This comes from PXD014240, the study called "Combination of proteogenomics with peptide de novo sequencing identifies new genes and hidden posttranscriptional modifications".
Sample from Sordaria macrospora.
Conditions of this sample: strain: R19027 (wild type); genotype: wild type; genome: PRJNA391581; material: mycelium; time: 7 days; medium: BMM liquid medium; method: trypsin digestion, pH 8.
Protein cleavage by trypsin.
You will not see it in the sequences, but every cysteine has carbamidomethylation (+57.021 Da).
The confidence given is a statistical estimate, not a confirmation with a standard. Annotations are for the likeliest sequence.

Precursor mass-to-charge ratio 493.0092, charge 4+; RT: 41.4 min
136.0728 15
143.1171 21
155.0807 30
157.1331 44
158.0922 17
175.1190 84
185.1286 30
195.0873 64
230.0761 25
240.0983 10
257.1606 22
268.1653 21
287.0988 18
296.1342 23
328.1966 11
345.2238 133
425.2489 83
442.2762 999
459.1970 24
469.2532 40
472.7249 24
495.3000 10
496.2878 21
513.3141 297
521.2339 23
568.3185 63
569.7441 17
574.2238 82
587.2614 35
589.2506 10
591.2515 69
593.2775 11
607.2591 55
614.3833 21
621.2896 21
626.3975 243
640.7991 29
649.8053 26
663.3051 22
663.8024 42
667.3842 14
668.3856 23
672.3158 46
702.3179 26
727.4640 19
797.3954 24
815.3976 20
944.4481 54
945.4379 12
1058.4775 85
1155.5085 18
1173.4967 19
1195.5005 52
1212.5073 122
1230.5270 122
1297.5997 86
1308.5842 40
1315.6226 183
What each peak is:
175.12,y1+
345.22,y3+
442.28,y4+
513.31,y5+
257.16,y5++
626.40,y6+
195.09,b2+
296.13,b3+
459.20,b4+
574.22,b5+
702.32,b6+
815.40,b7+
944.45,b8+
472.72,b8++
1058.48,b9+
587.26,b10++
1230.53,b11+
672.32,b12++
158.09,y1-NH3+
328.20,y3-NH3+
425.25,y4-NH3+
496.29,y5-NH3+
797.40,b7-H2O+
521.23,b9-NH3++
1155.51,b10-H2O+
607.26,b11-NH3++
663.31,b12-H2O++
663.80,b12-NH3++
155.08,int PG
157.13,int IA-CO
185.13,int IA
230.08,int ND
268.17,int PGI
287.10,int NDG
136.07,Imm-Y
Proposed peptide: HGTYDKLENDGIIAPGIR (confidence 99%)
Error: +0.6 ppm | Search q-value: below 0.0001 | Observed mass: 1968.008 Da | Order not fixed by the main ion series: H1-G2, G16-I17